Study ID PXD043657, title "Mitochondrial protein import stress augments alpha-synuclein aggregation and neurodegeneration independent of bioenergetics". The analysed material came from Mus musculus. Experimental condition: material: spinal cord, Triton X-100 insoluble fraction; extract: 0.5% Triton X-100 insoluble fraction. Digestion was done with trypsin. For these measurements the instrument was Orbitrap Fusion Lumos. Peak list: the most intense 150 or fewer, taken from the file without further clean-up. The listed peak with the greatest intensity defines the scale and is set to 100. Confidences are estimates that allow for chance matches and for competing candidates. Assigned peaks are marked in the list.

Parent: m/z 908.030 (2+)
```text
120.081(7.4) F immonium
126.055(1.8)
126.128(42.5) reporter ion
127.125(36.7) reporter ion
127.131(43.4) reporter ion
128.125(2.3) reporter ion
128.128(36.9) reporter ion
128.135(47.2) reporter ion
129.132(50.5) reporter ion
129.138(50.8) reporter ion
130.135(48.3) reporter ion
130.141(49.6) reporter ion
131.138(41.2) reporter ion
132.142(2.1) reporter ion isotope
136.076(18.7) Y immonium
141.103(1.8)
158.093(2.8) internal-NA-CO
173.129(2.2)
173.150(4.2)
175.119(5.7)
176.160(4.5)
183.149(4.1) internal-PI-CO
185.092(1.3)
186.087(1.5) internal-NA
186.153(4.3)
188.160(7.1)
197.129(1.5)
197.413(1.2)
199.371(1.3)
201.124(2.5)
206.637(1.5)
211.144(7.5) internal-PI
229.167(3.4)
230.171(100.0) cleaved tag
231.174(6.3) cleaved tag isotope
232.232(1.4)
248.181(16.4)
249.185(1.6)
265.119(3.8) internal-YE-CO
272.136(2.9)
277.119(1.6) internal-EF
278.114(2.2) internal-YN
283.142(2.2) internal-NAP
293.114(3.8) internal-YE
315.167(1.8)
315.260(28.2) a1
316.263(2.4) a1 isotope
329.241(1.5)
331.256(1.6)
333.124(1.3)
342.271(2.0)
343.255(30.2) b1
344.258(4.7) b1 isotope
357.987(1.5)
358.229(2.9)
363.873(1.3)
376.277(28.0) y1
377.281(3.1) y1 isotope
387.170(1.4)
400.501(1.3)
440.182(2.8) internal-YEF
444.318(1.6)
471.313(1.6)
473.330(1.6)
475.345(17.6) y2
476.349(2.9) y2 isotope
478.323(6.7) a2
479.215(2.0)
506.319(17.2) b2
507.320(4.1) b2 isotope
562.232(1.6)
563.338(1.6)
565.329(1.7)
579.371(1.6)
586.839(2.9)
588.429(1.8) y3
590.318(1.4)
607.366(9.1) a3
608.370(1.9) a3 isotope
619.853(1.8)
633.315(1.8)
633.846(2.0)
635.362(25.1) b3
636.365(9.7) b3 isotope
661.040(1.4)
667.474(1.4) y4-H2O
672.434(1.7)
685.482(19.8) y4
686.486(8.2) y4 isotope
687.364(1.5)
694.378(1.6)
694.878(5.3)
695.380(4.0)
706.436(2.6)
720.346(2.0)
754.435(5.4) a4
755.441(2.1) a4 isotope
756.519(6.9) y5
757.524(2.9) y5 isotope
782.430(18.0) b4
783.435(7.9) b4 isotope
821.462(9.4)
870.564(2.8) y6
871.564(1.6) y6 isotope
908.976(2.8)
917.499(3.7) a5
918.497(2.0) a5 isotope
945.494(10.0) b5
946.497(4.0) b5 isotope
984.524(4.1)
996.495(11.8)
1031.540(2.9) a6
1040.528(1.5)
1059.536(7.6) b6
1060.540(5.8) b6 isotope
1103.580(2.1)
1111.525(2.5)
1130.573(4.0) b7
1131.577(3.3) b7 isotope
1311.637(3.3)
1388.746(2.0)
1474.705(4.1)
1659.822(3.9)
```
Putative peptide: [+229.1629]-IYEFYNAPIVK[+229.1629] - high
Elemental formula: C83[13C]8H137N15[15N]2O21
Monoisotopic mass: 1814.0384 Da
Intensity explained: 84%
Backbone bonds with an ion: 10 of 10
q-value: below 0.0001
Taxon: Mus musculus
Precursor neutral mass: 1814.045 Da